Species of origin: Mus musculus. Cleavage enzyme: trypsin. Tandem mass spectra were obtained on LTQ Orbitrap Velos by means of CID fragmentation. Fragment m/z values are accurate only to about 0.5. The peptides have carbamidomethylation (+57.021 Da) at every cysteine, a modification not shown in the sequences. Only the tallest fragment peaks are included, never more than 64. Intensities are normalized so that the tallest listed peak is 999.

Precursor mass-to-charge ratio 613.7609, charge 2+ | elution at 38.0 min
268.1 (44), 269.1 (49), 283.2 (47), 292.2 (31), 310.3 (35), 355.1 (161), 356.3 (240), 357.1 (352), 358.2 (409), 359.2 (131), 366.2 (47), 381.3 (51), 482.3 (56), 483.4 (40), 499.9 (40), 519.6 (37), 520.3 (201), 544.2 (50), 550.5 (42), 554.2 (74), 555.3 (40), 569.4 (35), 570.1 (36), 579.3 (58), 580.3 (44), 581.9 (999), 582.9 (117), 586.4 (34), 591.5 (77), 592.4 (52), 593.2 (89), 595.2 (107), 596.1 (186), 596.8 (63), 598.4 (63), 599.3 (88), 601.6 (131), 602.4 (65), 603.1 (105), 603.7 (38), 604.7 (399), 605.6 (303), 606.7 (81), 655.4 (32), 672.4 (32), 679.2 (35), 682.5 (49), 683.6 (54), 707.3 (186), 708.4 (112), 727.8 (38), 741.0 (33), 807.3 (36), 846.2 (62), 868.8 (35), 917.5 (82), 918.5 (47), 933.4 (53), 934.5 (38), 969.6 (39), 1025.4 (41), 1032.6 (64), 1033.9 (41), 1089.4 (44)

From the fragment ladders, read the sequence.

The uncharged mass of the precursor at m/z 613.7609 (2+) is 1225.507 Da.

Series: y; read from: C-terminus; start: water plus a proton (19.018):
y? 520.3: +501.3 = a gap of unknown composition
y? 917.5: +397.2 = a gap of unknown composition
y? 1032.6: +115.1 = D
y? 1089.4: +56.8 = G
The last y ion falls 137.1 short of MH+, which corresponds to H

b series, N-terminal residue first, counted from a proton (1.007):
b? 310.3: +309.3 = a gap of unknown composition
b? 381.3: +71.0 = A
b? 544.2: +162.9 = Y
b? 707.3: +163.1 = Y
b? 933.4: +226.1 = a gap that could be E + P, or L/I + L/I
Gap between the last b ion and the whole peptide (MH+, less water): 275.1 = a gap that could be C(+57.02) + D, or F + K/Q, or K/Q + M(+15.99)

Reading, N- to C-terminus: HGDAYY<gap 226.1><gap 275.1> (unresolved stretches are given as masses).

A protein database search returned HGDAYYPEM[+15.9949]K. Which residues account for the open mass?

226.1 = PE (calculated 226.095)
275.1 = M[+15.9949]K (calculated 275.130)
Peptide mass: 1225.507 Da (calculated).

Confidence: 99%
Fragment matches:
precursor-H2O^2+	604.7
y4	520.3
b6	707.3
b6 13C	708.4
y7	917.5
y8	1032.6
b8	933.4
b4	381.3
b5	544.2
y7 13C	918.5
y9	1089.4
b8 13C	934.5
b3	310.3
b3-H2O	292.2